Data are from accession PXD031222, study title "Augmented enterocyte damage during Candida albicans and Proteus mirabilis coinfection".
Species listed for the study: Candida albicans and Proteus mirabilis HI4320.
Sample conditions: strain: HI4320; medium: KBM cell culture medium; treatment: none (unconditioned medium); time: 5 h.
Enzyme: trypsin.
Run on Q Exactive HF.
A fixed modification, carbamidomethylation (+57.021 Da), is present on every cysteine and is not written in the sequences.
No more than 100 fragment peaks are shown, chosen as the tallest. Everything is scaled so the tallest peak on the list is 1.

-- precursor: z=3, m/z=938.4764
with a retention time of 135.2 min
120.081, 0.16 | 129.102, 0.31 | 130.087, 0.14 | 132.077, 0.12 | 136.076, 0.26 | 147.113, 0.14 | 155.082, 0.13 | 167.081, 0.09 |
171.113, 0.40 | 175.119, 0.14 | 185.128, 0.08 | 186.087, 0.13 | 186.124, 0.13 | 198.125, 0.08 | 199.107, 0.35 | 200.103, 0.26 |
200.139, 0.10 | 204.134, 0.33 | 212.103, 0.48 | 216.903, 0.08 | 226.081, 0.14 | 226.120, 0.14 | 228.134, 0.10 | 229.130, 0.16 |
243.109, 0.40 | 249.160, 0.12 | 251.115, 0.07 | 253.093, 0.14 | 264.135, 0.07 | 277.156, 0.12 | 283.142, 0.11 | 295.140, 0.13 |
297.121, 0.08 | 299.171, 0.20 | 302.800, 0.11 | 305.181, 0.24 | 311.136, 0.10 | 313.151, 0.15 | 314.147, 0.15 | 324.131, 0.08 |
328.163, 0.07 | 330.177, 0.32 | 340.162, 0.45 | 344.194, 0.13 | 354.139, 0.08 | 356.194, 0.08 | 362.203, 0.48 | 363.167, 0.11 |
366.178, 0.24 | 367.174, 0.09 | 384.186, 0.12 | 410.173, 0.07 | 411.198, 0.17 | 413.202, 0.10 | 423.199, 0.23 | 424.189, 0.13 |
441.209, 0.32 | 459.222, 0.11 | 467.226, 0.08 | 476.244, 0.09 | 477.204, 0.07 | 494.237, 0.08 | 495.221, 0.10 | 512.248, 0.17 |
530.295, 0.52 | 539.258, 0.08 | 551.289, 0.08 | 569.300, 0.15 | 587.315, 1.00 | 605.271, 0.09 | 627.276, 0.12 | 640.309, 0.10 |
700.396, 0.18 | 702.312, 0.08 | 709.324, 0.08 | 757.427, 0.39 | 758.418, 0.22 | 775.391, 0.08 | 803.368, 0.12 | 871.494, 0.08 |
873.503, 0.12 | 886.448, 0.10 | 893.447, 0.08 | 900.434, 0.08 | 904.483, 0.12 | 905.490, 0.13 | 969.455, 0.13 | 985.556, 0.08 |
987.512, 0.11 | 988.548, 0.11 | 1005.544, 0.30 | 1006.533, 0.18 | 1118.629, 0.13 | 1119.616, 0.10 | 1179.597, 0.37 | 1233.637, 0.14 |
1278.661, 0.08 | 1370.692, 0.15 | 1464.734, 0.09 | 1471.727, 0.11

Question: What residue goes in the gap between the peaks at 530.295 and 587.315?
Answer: The residue mass of glycine (G) is 57.021, which matches the gap of 57.020.

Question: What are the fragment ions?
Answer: y1 147.113; y2 204.134; y3 305.181; y4 362.203; y6 530.295; y7 587.315; y8 700.396; y9 757.427; y10 904.483; y11 1005.544; y12 1118.629; y13 1233.637; y14 1370.692; y15 1471.727; b2 199.107; b3 313.151; b4 441.209; b5 512.248; b6 640.309; b7 803.368; y1-H2O 129.102; y1-NH3 130.087; y2-H2O 186.124; y4-H2O 344.194; y7-H2O 569.300; y11-H2O 987.512; b3-H2O 295.140; b4-H2O 423.199; b4-NH3 424.189; b5-H2O 494.237; b5-NH3 495.221; a2 171.113; internal GP 155.082; internal IA 185.128; internal AN 186.087; internal QA 200.103; internal NI-CO 200.139; internal PN 212.103; internal GPA 226.120; internal NI 228.134; internal NQ 243.109; internal YI-CO 249.160; internal HD 253.093; internal YI 277.156; internal GPAG 283.142; internal IAN 299.171; internal NQA 314.147; internal QAQ 328.163; internal PNQ 340.162; internal THD 354.139; internal NIQ 356.194; internal AQY 363.167; internal HDI 366.178; internal QTH 367.174; internal PAGTG 384.186; internal PNQA 411.198; internal THDI 467.226; internal PNQAQ 539.258; imm F 120.081; imm Y 136.076; y10 isotope 905.490

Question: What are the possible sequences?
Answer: TPNQAQYIANIQTHDITFGIGPAGTGK (99%)

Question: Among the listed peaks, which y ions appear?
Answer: y1, y2, y3, y4, y6, y7, y8, y9, y10, y11, y12, y13, y14 and y15.

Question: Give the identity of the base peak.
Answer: The peak at m/z 587.315 comes from y7, that is, the last 7 residues (GPAGTGK), charge 1+.

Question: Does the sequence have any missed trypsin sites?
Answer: Count: 0.

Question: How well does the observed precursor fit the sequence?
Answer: The m/z should be 938.4787 in theory, so the error is -2.5 ppm.